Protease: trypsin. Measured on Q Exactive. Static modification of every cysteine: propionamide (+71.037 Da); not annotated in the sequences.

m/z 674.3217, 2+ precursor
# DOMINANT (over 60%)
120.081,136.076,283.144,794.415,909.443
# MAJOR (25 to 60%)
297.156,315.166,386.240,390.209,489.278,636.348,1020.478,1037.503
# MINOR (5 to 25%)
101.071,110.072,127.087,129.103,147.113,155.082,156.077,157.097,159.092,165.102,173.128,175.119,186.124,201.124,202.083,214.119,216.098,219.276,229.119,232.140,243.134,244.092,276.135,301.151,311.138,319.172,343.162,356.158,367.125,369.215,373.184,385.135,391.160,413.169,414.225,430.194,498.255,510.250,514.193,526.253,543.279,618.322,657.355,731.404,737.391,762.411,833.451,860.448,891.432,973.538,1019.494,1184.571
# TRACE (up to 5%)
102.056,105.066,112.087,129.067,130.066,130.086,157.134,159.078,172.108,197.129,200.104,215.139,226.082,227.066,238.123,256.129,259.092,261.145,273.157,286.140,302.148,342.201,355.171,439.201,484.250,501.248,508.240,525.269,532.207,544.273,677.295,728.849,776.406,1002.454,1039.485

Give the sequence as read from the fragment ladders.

The 2+ precursor ion, m/z 674.3217, has neutral mass 1346.629 Da.

y series, C-terminal end first, starting from the mass of water plus a proton (19.018):
y1 175.119: +156.101 = R
y2 232.140: +57.021 = G
y3 319.172: +87.032 = S
y4 390.209: +71.037 = A
y5 489.278: +99.069 = V
y6 636.348: +147.070 = F
y7 737.391: +101.043 = T
y8 794.415: +57.024 = G
y9 909.443: +115.028 = D
y10 1037.503: +128.060 = Q
y11 1184.571: +147.068 = F
Spacing between the final y ion and MH+: 163.07 = Y

The b ladder begins at 1.007 (a proton) and is read from the N-terminus:
b2 311.138: +310.131 = a gap consistent with F + Y
b3 439.201: +128.063 = Q

The matched peptide reads YFQDGTFVASGR and has a calculated mass of 1346.626 Da.

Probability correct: 99%
Identified fragments: y1 = 175.119 | y2 = 232.140 | y3 = 319.172 | y4 = 390.209 | y5 = 489.278 | y6 = 636.348 | y7 = 737.391 | y8 = 794.415 | y9 = 909.443 | y10 = 1037.503 | y11 = 1184.571 | b2 = 311.138 | b3 = 439.201 | y3-NH3 = 302.148 | y4-NH3 = 373.184 | y8-H2O = 776.406 | y9-H2O = 891.432 | y10-H2O = 1019.494 | y10-NH3 = 1020.478 | y10-H2O(2+) = 510.250 | a2 = 283.144 | int GT = 159.078 | int ASG = 216.098 | int QD = 244.092 | int FQ = 276.135 | int VASG = 315.166 | int FQD = 391.160 | immonium Q = 101.071 | immonium R-NH3 = 112.087 | immonium F = 120.081 | immonium Y = 136.076